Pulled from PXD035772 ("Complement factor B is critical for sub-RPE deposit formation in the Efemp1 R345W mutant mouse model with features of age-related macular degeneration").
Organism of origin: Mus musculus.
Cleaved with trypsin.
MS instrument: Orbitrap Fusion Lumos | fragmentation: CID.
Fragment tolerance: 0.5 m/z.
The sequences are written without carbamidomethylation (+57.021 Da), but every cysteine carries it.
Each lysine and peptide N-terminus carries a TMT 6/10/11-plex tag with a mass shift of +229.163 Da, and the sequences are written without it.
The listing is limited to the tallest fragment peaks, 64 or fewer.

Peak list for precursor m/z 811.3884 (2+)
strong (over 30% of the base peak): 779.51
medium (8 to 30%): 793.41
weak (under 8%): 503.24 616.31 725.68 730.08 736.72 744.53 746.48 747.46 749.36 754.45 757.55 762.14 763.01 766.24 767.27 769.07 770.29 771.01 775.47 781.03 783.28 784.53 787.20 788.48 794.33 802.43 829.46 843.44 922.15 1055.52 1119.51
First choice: EQEQVM(+15.99)EAQER 0.90
Formula: C62[13C]4H109N18[15N]O26S; Calculated monoisotopic mass: 1620.7616 Da; Precursor error: +0.4 ppm; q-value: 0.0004; Taxon: Mus musculus; Residues the ladder does not order: E1-V5, M6-R11
Peak annotations: 779.51 y6 | 802.43 p-H2O++